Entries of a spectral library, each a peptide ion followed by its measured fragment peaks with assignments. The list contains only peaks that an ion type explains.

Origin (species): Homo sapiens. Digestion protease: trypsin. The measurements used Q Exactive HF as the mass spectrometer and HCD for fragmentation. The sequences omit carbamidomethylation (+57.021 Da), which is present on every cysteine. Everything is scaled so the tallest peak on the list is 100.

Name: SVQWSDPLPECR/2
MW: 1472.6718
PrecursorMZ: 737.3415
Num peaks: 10
101.071 35 Imm-Q
159.113 37 a2+
175.119 20 y1+
187.108 20 b2+
315.166 24 b3+
335.151 9 y2+
561.245 42 y4+
771.381 100 y6+
973.436 11 y8+
1159.518 19 y9+
Match probability: 99%

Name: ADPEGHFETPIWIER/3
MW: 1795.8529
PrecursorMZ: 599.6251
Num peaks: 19
110.072 29 Imm-H
120.081 48 Imm-F
159.077 33 a2+
159.092 31 Imm-W
171.113 11 internal TP-CO
175.120 44 y1+
187.071 30 b2+
195.088 10 internal GH
199.108 9 internal TP
227.103 10 internal PE
417.245 24 y3+
421.183 32 internal PEGH
603.326 100 y4+
716.408 21 y5+
805.904 11 y13++
813.463 38 y6+
914.510 13 y7+
1043.550 11 y8+
1190.612 21 y9+
Match probability: 99%

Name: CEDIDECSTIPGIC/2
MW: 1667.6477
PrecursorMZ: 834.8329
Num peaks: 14
127.087 3 internal PG-CO
133.043 6 a1+
155.082 56 internal PG
179.049 57 y1+
245.077 4 internal ED
268.166 35 internal IPG
290.081 6 b2+
292.133 14 y2+
349.154 6 y3+
405.108 28 b3+
446.207 100 y4+
518.193 10 b4+
633.219 10 b5+
762.260 4 b6+
Match probability: 99%